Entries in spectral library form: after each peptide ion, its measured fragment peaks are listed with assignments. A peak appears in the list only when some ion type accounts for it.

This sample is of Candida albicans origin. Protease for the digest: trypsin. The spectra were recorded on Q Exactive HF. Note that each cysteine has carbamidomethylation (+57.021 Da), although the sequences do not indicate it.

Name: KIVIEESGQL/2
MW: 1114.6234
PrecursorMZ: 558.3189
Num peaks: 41
132.102 631 y1
224.176 94 b2-H2O
242.149 291 y2-H2O
242.186 190 b2
243.134 999 y2-NH3
260.160 191 y2
273.119 461 int. SGQ
300.155 507 y3-NH3
313.260 161 a3
317.182 95 y3
323.244 217 b3-H2O
324.228 109 b3-NH3
328.113 128 int. EES-H2O
341.254 673 b3
346.124 112 int. EES
372.176 163 int. IEE
387.187 375 y4-NH3
391.227 160 b7-H2O²⁺
402.161 253 int. ESGQ
419.737 122 b8-H2O²⁺
426.343 306 a4
454.338 851 b4
471.246 93 int. VIEE
516.228 106 y5-NH3
533.255 139 y5
555.385 110 a5
583.380 455 b5
644.288 129 y6-H2O
645.271 96 y6-NH3
662.298 100 y6
694.410 121 b6-H2O
712.423 609 b6
771.456 98 a7
781.444 184 b7-H2O
799.455 588 b7
838.465 182 b8-H2O
856.477 555 b8
956.541 93 a9
966.524 94 b9-H2O
967.511 122 b9-NH3
984.534 993 b9
Chance of being right: 0.99

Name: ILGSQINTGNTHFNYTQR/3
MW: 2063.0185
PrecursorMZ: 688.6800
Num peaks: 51
136.075 51 imm Y
171.113 52 int. LG
175.119 114 y1
198.087 29 int. SQ-H2O
199.180 930 a2
216.098 90 int. SQ
227.175 378 b2
255.108 71 int. GSQ-H2O
258.144 28 int. LGS
273.119 182 int. GSQ
284.196 85 b3
303.177 33 y2
353.217 27 b4-H2O
371.227 31 b4
386.203 144 int. LGSQ
404.225 78 y3
471.292 39 a5
481.276 35 b5-H2O
483.231 39 y7²⁺
499.287 53 b5
567.288 69 y4
590.779 33 y9²⁺
619.288 172 y10²⁺
650.984 49 y17³⁺
651.317 83 y17³⁺ M+1
661.304 32 y11-NH3²⁺
669.810 208 y11²⁺
681.331 219 y5
717.829 82 y12-H2O²⁺
718.322 153 y12-NH3²⁺
726.833 376 y12²⁺
774.368 57 y13-H2O²⁺
774.868 80 y13-NH3²⁺
783.374 469 y13²⁺
828.398 218 y6
838.894 201 y14-NH3²⁺
847.404 135 y14²⁺
881.913 41 y15-H2O²⁺
882.412 49 y15-NH3²⁺
890.918 152 y15²⁺
910.428 163 y16-H2O²⁺
910.921 383 y16-NH3²⁺
919.430 999 y16²⁺
965.455 190 y7
975.973 215 y17²⁺
1066.496 100 y8
1180.543 56 y9
1237.568 214 y10
1321.598 33 y11-NH3
1338.613 134 y11
1452.656 204 y12
Chance of being right: 0.99

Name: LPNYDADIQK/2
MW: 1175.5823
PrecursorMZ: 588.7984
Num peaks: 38
129.102 355 y1-H2O
130.086 44 y1-NH3
136.075 99 imm Y
147.113 173 y1
183.149 180 a2
184.108 37 int. PN-CO
211.144 109 b2
212.102 243 int. PN
242.149 54 int. IQ
250.118 40 int. NY-CO
257.160 68 y2-H2O
258.144 99 y2-NH3
275.171 105 y2
278.113 30 int. NY
325.186 45 b3
375.165 60 int. PNY
388.255 139 y3
460.254 32 a4
488.247 31 b4
490.193 68 int. PNYD
503.283 47 y4
523.250 30 y9-H2O²⁺
523.742 206 y9-NH3²⁺
532.255 999 y9²⁺
556.309 24 y5-H2O
561.229 28 int. PNYDA
574.318 158 y5
580.285 58 parent-NH3²⁺
603.275 23 b5
676.255 151 int. PNYDAD
689.343 251 y6
789.339 149 b7
852.407 378 y7
902.424 30 b8
949.423 52 y8-NH3
966.449 478 y8
1046.475 33 y9-NH3
1063.503 142 y9
Chance of being right: 0.99

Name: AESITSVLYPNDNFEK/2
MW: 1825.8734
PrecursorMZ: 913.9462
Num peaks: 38
129.102 463 y1-H2O
147.113 42 y1
173.092 36 a2
173.129 37 int. SI-CO
201.087 82 b2
201.123 32 int. SI
215.139 27 int. IT
270.108 195 b3-H2O
270.144 57 int. TSV-H2O
284.160 44 int. SIT-H2O
288.118 160 b3
288.155 31 int. TSV
302.171 42 int. SIT
373.208 42 a4
383.192 84 b4-H2O
401.204 41 b4
401.239 39 int. ITSV
441.172 21 int. PNDN
484.239 47 b5-H2O
502.250 38 b5
537.266 96 y4
571.273 35 b6-H2O
588.241 28 int. PNDNF
670.341 80 b7-H2O
688.353 31 b7
717.282 43 int. PNDNFE
766.336 35 y6
783.423 30 b8-H2O
845.381 25 y7-H2O
846.364 73 y7-NH3
863.387 999 y7
1008.440 37 y8-H2O
1026.450 558 y8
1122.506 22 y9-NH3
1139.533 563 y9
1238.603 140 y10
1325.635 175 y11
1426.682 190 y12
Chance of being right: 0.99

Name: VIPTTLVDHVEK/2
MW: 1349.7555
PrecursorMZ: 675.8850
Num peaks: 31
129.102 298 y1-H2O
130.086 19 y1-NH3
147.112 58 y1
171.112 115 int. PT-CO
181.097 44 int. PT-H2O
185.164 304 a2
199.107 111 int. PT
213.159 88 b2
215.139 36 int. TL
258.144 30 y2-H2O
276.154 42 y2
282.144 62 int. PTT-H2O
300.154 38 int. PTT
352.160 20 int. VDH
413.239 48 int. IPTT
461.750 58 y8-H2O²⁺
470.757 34 y8²⁺
512.278 123 y4
521.280 25 y9²⁺
560.802 112 y10-H2O²⁺
569.807 999 y10²⁺
626.348 26 y11²⁺
627.303 85 y5
726.376 137 y6
839.458 119 y7
922.494 28 y8-H2O
940.505 260 y8
1023.547 33 y9-H2O
1041.554 144 y9
1120.592 53 y10-H2O
1138.607 452 y10
Chance of being right: 0.99

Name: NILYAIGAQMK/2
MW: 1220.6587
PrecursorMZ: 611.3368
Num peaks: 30
129.102 170 y1-H2O
130.086 21 y1-NH3
136.076 61 imm Y
147.113 65 y1
200.139 999 a2
228.134 450 b2
242.149 19 int. AIG
249.159 74 int. LY-CO
257.124 57 int. GAQ
277.154 33 int. LY
278.153 44 y2
313.188 19 int. AIGA
323.208 26 b3-H2O
324.192 34 b3-NH3
341.218 309 b3
348.192 51 int. LYA
370.209 29 int. IGAQ
388.165 24 int. GAQM
388.201 56 y3-H2O
389.184 38 y3-NH3
406.211 100 y3
477.250 83 y4
517.247 19 y5-NH3
534.271 306 y5
547.323 19 a5
575.319 33 b5
647.353 239 y6
718.391 370 y7
881.454 574 y8
994.538 536 y9
Chance of being right: 0.99